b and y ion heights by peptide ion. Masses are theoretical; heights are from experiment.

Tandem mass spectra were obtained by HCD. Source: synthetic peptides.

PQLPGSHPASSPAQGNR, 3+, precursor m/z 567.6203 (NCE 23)
(226.119,0.390)(b2) (321.670,0.030)(y6^2+) (339.203,0.340)(b3)
(359.188,0.120)(b7^2+) (407.714,0.010)(b8^2+) (443.233,0.080)(b9^2+)
(486.749,0.020)(b10^2+) (492.746,0.360)(y10^2+) (530.265,0.030)(b11^2+)
(561.276,0.040)(y11^2+) (604.792,0.040)(y12^2+) (642.332,0.090)(y6)
(681.829,1.000)(y14^2+) (717.368,0.170)(b7) (729.364,0.070)(y7)
(738.371,0.700)(y15^2+) (802.400,0.120)(y16^2+) (816.396,0.080)(y8)
(887.433,0.040)(y9) (984.486,0.120)(y10)

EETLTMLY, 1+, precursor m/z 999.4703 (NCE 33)
(182.081,0.042)(y1) (259.092,0.514)(b2) (295.165,0.472)(y2)
(360.140,1.000)(b3) (473.224,0.222)(b4) (574.272,0.222)(b5)
(705.312,0.264)(b6)

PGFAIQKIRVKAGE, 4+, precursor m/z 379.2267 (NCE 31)
(148.060,0.220)(y1) (155.081,0.290)(b2) (205.082,0.130)(y2)
(302.150,0.790)(b3) (330.195,0.030)(y6^2+) (337.875,0.100)(b9^3+)
(373.187,1.000)(b4) (381.240,0.020)(y10^3+) (386.737,0.150)(y7^2+)
(404.214,0.040)(y4) (404.919,0.050)(y11^3+) (450.785,0.610)(y8^2+)
(453.942,0.070)(y12^3+) (456.282,0.030)(b13^3+) (472.949,0.100)(y13^3+)
(486.271,0.100)(b5) (503.282,0.050)(y5) (506.309,0.950)(b9^2+)
(514.814,0.460)(y9^2+) (571.356,0.250)(y10^2+) (606.875,0.440)(y11^2+)
(659.383,0.080)(y6) (772.468,0.140)(y7) (900.562,0.070)(y8)
(1011.610,0.020)(b9) (1028.621,0.030)(y9)

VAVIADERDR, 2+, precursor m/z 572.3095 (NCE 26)
(171.113,0.310)(b2) (175.119,0.930)(y1) (270.181,0.480)(b3)
(383.265,0.190)(b4) (437.723,0.310)(y7^2+) (446.247,0.160)(y3)
(454.302,0.060)(b5) (487.257,0.410)(y8^2+) (522.775,0.240)(y9^2+)
(569.329,0.380)(b6) (575.290,0.760)(y4) (690.317,0.190)(y5)
(761.354,0.240)(y6) (874.438,0.170)(y7) (969.500,1.000)(b9)

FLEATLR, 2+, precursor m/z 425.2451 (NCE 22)
(175.119,0.020)(y1) (261.160,0.300)(b2) (288.203,0.010)(y2)
(351.711,0.030)(y6^2+) (389.251,0.050)(y3) (390.202,0.040)(b3)
(460.288,0.180)(y4) (589.330,1.000)(y5) (702.414,0.130)(y6)

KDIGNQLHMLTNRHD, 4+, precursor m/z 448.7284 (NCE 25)
(134.045,0.100)(y1) (214.106,0.020)(y3^2+) (244.129,0.050)(b2)
(271.104,0.030)(y2) (328.672,0.060)(b6^2+) (341.831,0.110)(y8^3+)
(357.213,0.040)(b3) (378.193,0.030)(y6^2+) (379.526,0.040)(y9^3+)
(414.235,0.030)(b4) (422.212,0.030)(y10^3+) (427.205,0.120)(y3)
(443.714,0.250)(y7^2+) (453.743,0.070)(b8^2+) (460.226,0.020)(y11^3+)
(479.233,0.180)(y12^3+) (507.937,0.030)(b13^3+) (512.243,0.750)(y8^2+)
(516.928,0.290)(y13^3+) (519.263,0.040)(b9^2+) (528.278,0.060)(b5)
(541.248,0.040)(y4) (553.623,0.100)(b14^3+) (555.271,0.340)(y14^3+)
(568.785,0.200)(y9^2+) (632.814,0.050)(y10^2+) (642.295,0.060)(y5)
(656.336,0.140)(b6) (689.836,0.070)(y11^2+) (718.347,1.000)(y12^2+)
(755.379,0.070)(y6) (769.420,0.030)(b7) (886.420,0.060)(y7)

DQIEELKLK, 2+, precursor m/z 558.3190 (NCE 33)
(147.113,0.230)(y1) (244.093,1.000)(b2) (260.197,0.160)(y2)
(357.177,0.100)(b3) (388.292,0.120)(y3) (436.776,0.050)(y7^2+)
(485.266,0.040)(b8^2+) (486.219,0.020)(b4) (500.806,0.030)(y8^2+)
(501.376,0.100)(y4) (615.262,0.030)(b5) (630.419,0.150)(y5)
(728.346,0.020)(b6) (759.461,0.430)(y6) (856.441,0.010)(b7)
(872.545,0.400)(y7) (969.525,0.020)(b8)

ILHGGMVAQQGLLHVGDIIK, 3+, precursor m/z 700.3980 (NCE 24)
(147.113,0.222)(y1) (364.234,0.556)(b3) (373.281,0.111)(y3)
(545.329,0.111)(y5) (546.785,0.111)(b11^2+) (696.404,0.222)(y13^2+)
(708.386,0.111)(b7) (777.932,0.111)(b15^2+) (781.457,0.333)(y7)
(839.969,0.222)(y16^2+) (863.956,0.333)(b17^2+) (868.480,1.000)(y17^2+)
(894.541,0.222)(y8) (920.499,0.222)(b18^2+) (937.009,0.444)(y18^2+)
(977.041,0.222)(b19^2+) (1064.646,0.111)(y10)

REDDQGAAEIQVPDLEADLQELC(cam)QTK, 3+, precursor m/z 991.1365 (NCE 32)
(147.113,0.060)(y1) (248.160,0.080)(y2) (376.219,0.060)(y3)
(386.665,0.110)(b7^2+) (401.178,0.080)(b3) (422.183,0.150)(b8^2+)
(486.704,0.250)(b9^2+) (516.205,0.250)(b4) (536.250,0.250)(y4)
(543.247,0.100)(b10^2+) (607.276,0.040)(b11^2+) (644.263,0.090)(b5)
(649.334,0.190)(y5) (656.810,0.110)(b12^2+) (701.285,0.080)(b6)
(772.322,0.270)(b7) (778.376,0.230)(y6) (830.398,0.230)(y14^2+)
(843.359,0.270)(b8) (879.933,0.030)(y15^2+) (906.435,0.180)(y7)
(972.402,1.000)(b9) (1019.519,0.190)(y8) (1085.486,0.310)(b10)
(1134.546,0.210)(y9) (1205.583,0.250)(y10) (1213.544,0.540)(b11)
(1312.613,0.540)(b12) (1334.626,0.160)(y11) (1409.666,0.020)(b13)
(1447.710,0.080)(y12) (1524.693,0.030)(b14) (1562.737,0.060)(y13)
(1659.789,0.550)(y14) (1758.858,0.030)(y15)

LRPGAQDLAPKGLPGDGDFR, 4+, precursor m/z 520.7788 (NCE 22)
(247.622,0.030)(y4^2+) (248.156,0.030)(b5^2+) (270.192,0.220)(b2)
(305.135,0.070)(y5^2+) (312.185,0.220)(b6^2+) (322.187,0.310)(y2)
(369.698,0.220)(b7^2+) (382.172,0.780)(y7^2+) (386.868,0.060)(y11^3+)
(410.547,0.010)(y12^3+) (424.267,0.010)(b4) (426.240,0.460)(b8^2+)
(437.214,0.050)(y3) (461.759,0.520)(b9^2+) (486.584,0.010)(y14^3+)
(494.236,0.210)(y4) (495.304,0.130)(b5) (529.271,0.030)(y15^3+)
(531.272,0.030)(y10^2+) (574.333,0.010)(b11^2+) (579.799,1.000)(y11^2+)
(602.844,0.130)(b12^2+) (604.308,0.130)(y18^3+) (609.263,0.160)(y5)
(615.317,0.650)(y12^2+) (623.362,0.090)(b6) (656.341,0.020)(y19^3+)
(659.385,0.970)(b13^2+) (666.284,0.240)(y6) (671.859,0.250)(y13^2+)
(729.373,0.420)(y14^2+) (736.423,0.110)(b15^2+) (738.389,0.310)(b7)
(763.337,0.160)(y7) (793.936,0.040)(b16^2+) (851.473,0.080)(b8)
(922.510,0.110)(b9) (933.442,0.040)(y9)

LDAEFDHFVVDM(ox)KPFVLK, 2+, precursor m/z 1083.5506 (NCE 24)
(147.113,0.060)(y1) (603.386,0.320)(y5) (691.293,0.180)(b6)
(731.481,0.050)(y6) (738.408,0.180)(y12^2+) (795.921,0.090)(y13^2+)
(828.352,0.220)(b7) (869.455,0.160)(y14^2+) (878.517,0.520)(y7)
(933.977,0.070)(y15^2+) (953.956,0.250)(b16^2+) (969.495,1.000)(y16^2+)
(975.421,0.300)(b8) (993.544,0.220)(y8) (1010.498,0.410)(b17^2+)
(1027.009,0.050)(y17^2+) (1092.612,0.230)(y9) (1173.557,0.330)(b10)
(1191.681,0.210)(y10) (1288.584,0.690)(b11) (1338.749,0.150)(y11)
(1435.620,0.060)(b12) (1475.808,0.150)(y12) (1563.715,0.190)(b13)

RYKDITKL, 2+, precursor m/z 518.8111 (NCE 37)
(132.102,0.020)(y1) (260.197,0.280)(y2) (282.150,0.040)(b4^2+)
(320.172,0.020)(b2) (361.245,0.050)(y3) (448.267,0.080)(b3)
(453.264,0.190)(b7^2+) (563.294,1.000)(b4) (676.378,0.250)(b5)
(777.425,0.330)(b6) (905.520,0.050)(b7)

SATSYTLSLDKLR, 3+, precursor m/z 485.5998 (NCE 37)
(159.076,0.520)(b2) (175.119,0.300)(y1) (208.653,0.010)(y3^2+)
(260.124,0.060)(b3) (266.166,0.020)(y4^2+) (288.203,0.120)(y2)
(322.708,0.050)(y5^2+) (366.224,0.170)(y6^2+) (416.298,0.670)(y3)
(422.766,0.110)(y7^2+) (473.290,0.160)(y8^2+) (531.325,0.430)(y4)
(554.822,0.080)(y9^2+) (598.338,0.050)(y10^2+) (644.409,0.300)(y5)
(648.862,0.020)(y11^2+) (731.441,1.000)(y6) (844.525,0.460)(y7)
(945.573,0.440)(y8) (1108.636,0.100)(y9) (1195.668,0.030)(y10)